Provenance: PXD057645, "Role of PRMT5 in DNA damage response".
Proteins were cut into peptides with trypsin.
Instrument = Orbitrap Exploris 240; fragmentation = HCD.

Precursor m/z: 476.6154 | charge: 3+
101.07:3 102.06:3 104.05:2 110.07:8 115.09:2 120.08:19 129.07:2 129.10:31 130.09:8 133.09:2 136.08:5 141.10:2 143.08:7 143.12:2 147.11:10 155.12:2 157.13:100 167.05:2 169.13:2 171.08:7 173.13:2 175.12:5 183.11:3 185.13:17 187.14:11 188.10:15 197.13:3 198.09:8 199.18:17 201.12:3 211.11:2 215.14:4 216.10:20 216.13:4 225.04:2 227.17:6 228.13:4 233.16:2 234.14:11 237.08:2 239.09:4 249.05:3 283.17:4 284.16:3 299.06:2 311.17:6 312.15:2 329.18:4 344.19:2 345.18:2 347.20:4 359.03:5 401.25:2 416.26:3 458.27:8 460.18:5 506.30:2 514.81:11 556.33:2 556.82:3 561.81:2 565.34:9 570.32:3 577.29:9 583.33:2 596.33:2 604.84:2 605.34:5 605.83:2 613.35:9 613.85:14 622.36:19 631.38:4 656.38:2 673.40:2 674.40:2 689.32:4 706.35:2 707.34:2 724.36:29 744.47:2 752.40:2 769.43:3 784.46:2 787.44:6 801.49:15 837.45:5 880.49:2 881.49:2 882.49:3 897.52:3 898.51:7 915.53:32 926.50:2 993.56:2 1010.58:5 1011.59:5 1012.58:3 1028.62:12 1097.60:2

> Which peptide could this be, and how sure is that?
AINTLNGLRLQSK
Confidence in the match: 0.99

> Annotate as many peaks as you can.
101.07	Imm-Q
129.10	y1-H2O
130.09	y1-NH3
147.11	y1
157.13	a2
185.13	b2
187.14	internal TL-CO
188.10	internal NT-CO
197.13	internal TL-H2O
198.09	internal NT-H2O
215.14	internal TL
216.10	internal NT
228.13	internal IN
234.14	y2
311.17	internal INT-H2O
329.18	internal INT
344.19	y3-H2O
345.18	y3-NH3
401.25	y7++
458.27	y8++
506.30	y9-NH3++
514.81	y9++
556.33	y10-H2O++
556.82	y10-NH3++
565.34	y10++
613.35	y11-H2O++
613.85	y11-NH3++
622.36	y11++
631.38	y5
744.47	y6
784.46	y7-NH3
801.49	y7
897.52	y8-H2O
898.51	y8-NH3
915.53	y8
1011.59	y9-NH3
1028.62	y9

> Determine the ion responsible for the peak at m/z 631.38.
The peak at m/z 631.38 is y5: the last 5 residues (RLQSK), charge 1+.

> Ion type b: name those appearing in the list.
b2.

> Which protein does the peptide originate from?
ELAV-like protein 1 (ELAVL1, Q15717), residues 77 to 89.

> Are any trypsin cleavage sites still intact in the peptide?
Missed cleavages: 1; C-terminal to R9.